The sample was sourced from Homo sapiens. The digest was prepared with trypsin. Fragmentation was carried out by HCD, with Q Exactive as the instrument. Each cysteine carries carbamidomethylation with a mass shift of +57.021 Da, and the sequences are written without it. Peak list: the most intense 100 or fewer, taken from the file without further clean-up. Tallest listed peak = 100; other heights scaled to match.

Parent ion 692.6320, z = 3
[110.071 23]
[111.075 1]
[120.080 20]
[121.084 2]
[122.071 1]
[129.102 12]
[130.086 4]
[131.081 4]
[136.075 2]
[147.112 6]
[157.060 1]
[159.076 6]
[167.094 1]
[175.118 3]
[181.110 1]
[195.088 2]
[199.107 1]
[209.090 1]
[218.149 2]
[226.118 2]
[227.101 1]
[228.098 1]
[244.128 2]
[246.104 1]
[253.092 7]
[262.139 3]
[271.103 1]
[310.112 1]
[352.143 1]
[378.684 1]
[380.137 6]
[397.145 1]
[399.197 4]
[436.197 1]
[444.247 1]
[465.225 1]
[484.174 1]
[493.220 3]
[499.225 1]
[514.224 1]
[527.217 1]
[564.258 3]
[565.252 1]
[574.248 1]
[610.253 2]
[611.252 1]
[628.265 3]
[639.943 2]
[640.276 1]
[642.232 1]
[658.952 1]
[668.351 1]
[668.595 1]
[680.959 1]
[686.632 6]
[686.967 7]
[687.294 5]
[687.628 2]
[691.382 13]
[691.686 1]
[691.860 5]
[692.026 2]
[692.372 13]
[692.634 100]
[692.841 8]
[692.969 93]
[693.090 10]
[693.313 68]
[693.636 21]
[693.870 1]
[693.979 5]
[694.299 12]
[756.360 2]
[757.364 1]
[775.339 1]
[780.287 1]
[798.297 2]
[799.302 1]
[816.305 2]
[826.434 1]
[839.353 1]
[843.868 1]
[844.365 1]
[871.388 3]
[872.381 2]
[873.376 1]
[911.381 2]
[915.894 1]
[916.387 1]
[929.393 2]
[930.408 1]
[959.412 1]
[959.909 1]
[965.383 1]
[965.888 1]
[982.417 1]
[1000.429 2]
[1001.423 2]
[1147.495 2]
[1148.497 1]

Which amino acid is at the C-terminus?
Lysine, K.

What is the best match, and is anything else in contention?
TGSSGHDSSLFEDKNDHDK
Estimated confidence: confident, 99%
Not ruled out: n/a

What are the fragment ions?
Imm-H = 110.071, Imm-H isotope = 111.075, Imm-F = 120.080, Imm-F isotope = 121.084, y1-H2O = 129.102, y1-NH3 = 130.086, a2 = 131.081, y1 = 147.112, b2 = 159.076, internal-GH-CO = 167.094, internal-GH = 195.088, b3-H2O = 228.098, y2-H2O = 244.128, internal-HD = 253.092, y2 = 262.139, internal-GHD = 310.112, y6²⁺ = 378.684, internal-SGHD = 397.145, y3 = 399.197, y7²⁺ = 436.197, a6 = 499.225, y4 = 514.224, b6 = 527.217, y9-H2O²⁺ = 565.252, y9²⁺ = 574.248, y5-H2O = 610.253, y5-H2O isotope = 611.252, y5 = 628.265, y17³⁺ = 639.943, y17³⁺ isotope = 640.276, y18³⁺ = 658.952, p-H2O³⁺ = 686.632, p-H2O³⁺ isotope = 686.967, p³⁺ = 692.634, p³⁺ isotope = 692.969, y6 = 756.360, y6 isotope = 757.364, y13²⁺ = 775.339, b9-H2O = 798.297, b9-H2O isotope = 799.302, b9 = 816.305, b16²⁺ = 839.353, y14²⁺ = 843.868, y14²⁺ isotope = 844.365, y7 = 871.388, b10-H2O = 911.381, y16²⁺ = 915.894, b10 = 929.393, y17²⁺ = 959.412, y17²⁺ isotope = 959.909, y8-H2O = 982.417, y8 = 1000.429, y9 = 1147.495, y9 isotope = 1148.497